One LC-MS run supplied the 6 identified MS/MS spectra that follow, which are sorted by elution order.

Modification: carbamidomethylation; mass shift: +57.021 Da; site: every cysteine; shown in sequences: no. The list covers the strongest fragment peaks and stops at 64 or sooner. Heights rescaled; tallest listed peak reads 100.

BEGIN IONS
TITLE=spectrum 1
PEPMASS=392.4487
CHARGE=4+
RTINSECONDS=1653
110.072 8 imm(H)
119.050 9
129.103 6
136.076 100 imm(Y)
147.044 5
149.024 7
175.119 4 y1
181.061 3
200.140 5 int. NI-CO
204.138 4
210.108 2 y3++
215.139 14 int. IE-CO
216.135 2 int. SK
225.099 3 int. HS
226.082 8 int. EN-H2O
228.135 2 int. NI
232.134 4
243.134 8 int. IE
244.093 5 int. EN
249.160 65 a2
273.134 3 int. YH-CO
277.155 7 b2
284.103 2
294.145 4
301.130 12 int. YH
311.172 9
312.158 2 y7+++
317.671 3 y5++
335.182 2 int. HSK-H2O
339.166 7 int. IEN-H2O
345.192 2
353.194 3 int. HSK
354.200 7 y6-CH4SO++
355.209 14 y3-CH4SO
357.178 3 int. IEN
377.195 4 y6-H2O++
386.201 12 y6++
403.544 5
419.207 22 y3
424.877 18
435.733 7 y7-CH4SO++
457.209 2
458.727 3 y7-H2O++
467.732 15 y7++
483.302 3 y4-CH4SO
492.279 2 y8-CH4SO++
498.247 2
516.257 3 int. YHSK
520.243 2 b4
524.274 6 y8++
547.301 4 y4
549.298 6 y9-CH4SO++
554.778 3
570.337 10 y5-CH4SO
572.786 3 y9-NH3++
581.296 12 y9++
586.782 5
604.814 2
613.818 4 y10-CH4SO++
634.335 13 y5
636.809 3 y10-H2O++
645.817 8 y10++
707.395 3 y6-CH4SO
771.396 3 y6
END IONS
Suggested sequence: YIENIYHSKPM[Oxidation]R, very strong
Calculated monoisotopic mass: 1565.7660 Da
Intensity explained: 83%
Bond coverage: 9 of 11
Taxon: Homo sapiens

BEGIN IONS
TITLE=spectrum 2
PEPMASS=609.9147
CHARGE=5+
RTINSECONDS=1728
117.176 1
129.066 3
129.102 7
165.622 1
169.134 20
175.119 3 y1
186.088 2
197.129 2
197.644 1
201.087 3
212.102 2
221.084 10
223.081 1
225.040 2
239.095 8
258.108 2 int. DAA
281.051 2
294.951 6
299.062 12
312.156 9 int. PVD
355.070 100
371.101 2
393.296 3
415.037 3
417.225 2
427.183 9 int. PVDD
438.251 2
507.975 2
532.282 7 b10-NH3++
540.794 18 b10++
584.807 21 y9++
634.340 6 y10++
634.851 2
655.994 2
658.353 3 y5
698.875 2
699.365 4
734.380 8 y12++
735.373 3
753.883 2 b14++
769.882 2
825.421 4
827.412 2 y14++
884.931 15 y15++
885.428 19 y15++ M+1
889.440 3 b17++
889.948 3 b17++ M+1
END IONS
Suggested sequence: KGKPNIGQEQPVDDAAEVPQREPEKER with an M+1 precursor, strong
Calculated monoisotopic mass: 3043.5323 Da
Intensity explained: 38%
Bond coverage: 9 of 26
Taxon: Homo sapiens

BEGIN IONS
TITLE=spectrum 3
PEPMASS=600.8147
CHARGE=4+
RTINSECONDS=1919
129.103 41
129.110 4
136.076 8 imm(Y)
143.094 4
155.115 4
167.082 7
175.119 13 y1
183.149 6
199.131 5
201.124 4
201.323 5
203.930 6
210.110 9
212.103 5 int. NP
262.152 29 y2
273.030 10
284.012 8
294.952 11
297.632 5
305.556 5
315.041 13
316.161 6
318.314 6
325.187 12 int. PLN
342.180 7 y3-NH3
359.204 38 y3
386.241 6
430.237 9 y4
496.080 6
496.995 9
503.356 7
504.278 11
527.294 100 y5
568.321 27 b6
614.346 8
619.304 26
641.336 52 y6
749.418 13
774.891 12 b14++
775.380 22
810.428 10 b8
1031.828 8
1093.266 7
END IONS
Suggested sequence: RPAGSVQNPVYHNQPLNPAPSR with an M+1 precursor, strong
Calculated monoisotopic mass: 2398.2254 Da
Intensity explained: 53%
Bond coverage: 9 of 21
Taxon: Homo sapiens

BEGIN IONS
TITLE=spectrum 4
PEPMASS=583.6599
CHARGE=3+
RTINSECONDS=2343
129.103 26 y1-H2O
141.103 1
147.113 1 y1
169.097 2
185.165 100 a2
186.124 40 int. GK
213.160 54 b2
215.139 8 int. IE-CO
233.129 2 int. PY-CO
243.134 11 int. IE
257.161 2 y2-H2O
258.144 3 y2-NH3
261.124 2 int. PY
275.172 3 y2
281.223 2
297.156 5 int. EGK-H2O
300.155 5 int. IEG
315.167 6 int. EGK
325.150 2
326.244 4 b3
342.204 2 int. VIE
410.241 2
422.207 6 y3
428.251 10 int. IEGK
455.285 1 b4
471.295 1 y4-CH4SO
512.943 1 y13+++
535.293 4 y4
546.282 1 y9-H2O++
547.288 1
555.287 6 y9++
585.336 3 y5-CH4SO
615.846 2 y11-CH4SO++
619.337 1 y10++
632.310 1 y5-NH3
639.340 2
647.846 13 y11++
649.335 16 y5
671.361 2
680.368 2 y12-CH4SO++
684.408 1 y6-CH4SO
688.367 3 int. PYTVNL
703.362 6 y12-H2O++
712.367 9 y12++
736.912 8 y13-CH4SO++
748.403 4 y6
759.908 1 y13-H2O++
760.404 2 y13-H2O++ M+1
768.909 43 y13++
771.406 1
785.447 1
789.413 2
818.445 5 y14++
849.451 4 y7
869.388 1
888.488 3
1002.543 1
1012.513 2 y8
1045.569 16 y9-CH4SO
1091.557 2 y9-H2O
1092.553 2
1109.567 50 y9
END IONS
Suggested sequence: IVIEGKPYTVNLM[Oxidation]QK, very strong
Calculated monoisotopic mass: 1747.9542 Da
Intensity explained: 95%
Bond coverage: 14 of 14
Taxon: Homo sapiens

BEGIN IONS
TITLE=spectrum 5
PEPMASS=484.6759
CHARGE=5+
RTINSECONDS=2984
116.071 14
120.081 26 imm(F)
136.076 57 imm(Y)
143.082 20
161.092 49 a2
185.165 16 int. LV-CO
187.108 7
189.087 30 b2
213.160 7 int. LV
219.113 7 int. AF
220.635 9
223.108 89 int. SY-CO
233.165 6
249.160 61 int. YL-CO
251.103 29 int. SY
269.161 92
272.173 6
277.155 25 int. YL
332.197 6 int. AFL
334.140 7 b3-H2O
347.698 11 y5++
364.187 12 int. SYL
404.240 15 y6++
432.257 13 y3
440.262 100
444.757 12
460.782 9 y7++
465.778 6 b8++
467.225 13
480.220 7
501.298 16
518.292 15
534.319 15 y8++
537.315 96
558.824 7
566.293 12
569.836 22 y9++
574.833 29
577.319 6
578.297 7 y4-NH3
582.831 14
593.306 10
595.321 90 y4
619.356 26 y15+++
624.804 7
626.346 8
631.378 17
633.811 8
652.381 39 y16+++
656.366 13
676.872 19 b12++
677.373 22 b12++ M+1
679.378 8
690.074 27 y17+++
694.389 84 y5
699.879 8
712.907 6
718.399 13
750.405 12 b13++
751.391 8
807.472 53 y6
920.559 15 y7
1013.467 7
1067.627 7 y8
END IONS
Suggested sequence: TSYLVLRPHDVAFLLVYREK, very strong
Calculated monoisotopic mass: 2418.3424 Da
Intensity explained: 61%
Bond coverage: 12 of 19
Taxon: Homo sapiens

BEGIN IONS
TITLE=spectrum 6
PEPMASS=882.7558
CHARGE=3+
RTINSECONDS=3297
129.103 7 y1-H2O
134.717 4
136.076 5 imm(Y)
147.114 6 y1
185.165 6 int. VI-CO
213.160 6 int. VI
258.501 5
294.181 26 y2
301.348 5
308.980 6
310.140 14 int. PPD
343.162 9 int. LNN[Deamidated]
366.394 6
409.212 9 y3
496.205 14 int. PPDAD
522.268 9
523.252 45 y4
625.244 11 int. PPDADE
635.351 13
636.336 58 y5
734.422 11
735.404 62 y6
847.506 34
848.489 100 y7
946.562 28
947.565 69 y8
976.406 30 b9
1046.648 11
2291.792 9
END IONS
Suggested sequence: IYSHDGTDSPPDADEVVIVLNN[Deamidated]FK, strong
Calculated monoisotopic mass: 2645.2497 Da
Intensity explained: 77%
Bond coverage: 9 of 23
Taxon: Homo sapiens

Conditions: Material from Homo sapiens was analysed. The proteins had been digested by trypsin. Dissociation method: HCD.